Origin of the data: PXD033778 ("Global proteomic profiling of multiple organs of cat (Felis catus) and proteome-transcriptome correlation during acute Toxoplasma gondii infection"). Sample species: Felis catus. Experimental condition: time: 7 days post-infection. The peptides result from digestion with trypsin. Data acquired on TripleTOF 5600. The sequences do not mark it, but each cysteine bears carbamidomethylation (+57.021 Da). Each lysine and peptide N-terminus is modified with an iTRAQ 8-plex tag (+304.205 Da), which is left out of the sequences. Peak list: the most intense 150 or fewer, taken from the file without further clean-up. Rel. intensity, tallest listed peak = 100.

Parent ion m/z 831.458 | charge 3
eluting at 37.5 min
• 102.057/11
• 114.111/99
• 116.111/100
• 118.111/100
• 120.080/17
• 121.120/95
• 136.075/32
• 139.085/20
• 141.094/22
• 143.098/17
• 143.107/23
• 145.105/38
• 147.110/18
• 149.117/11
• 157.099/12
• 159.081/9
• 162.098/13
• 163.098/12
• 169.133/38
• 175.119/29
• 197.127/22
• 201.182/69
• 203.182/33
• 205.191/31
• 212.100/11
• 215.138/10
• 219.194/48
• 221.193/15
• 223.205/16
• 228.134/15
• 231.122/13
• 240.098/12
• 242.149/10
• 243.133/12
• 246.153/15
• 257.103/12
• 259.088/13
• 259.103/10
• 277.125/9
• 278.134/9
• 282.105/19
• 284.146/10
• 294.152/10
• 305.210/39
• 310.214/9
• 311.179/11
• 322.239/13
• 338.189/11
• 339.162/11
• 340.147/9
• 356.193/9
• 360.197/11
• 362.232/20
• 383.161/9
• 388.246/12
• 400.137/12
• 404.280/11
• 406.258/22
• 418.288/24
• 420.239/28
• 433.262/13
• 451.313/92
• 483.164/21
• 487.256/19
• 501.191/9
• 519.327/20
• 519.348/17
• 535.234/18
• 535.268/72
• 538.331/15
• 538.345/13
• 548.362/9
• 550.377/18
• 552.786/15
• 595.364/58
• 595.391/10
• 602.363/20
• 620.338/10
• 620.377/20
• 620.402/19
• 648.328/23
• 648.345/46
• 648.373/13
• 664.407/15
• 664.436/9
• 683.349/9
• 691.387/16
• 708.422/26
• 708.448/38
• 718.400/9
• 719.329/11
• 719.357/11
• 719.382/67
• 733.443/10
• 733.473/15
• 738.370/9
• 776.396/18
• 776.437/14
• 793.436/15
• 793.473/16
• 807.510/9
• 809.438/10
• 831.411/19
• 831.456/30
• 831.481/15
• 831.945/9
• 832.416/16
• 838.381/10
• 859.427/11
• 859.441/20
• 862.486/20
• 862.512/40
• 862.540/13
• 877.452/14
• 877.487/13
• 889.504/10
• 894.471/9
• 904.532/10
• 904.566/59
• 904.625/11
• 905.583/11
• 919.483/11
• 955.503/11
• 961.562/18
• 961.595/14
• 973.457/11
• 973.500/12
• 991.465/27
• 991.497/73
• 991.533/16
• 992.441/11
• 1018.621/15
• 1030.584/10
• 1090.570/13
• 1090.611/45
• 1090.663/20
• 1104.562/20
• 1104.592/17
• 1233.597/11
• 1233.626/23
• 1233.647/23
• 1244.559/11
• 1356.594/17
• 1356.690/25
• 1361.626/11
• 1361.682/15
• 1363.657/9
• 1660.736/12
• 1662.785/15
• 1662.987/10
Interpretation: DDLAGTNLEQINPVLGSK
Confidence in the match: 99%
Modifications: only the fixed ones; Backbone bonds with an ion: 17 of 17; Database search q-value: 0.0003; From protein: Glycosyl hydrolase family 13 catalytic domain-containing protein (SLC3A2, A0ABI8A966); Location: 172-189; Organism: Felis catus; Precursor neutral mass: 2491.352 Da; Stretches of unproven order: none
Explained peaks: 451.313 y1; 538.345 y2; 595.364 y3; 708.448 y4; 807.510 y5; 904.566 y6; 1018.621 y7; 420.239 b1; 535.268 b2; 648.345 b3; 719.382 b4; 776.396 b5; 877.452 b6; 991.497 b7; 1104.592 b8; 1233.626 b9; 1361.682 b10; 859.441 b6-H2O; 973.500 b7-H2O; 691.387 a4; 831.456 p+++; 242.149 int LAG; 356.193 int QIN; 305.210 intact tag; 114.111 reporter; 116.111 reporter; 118.111 reporter; 121.120 reporter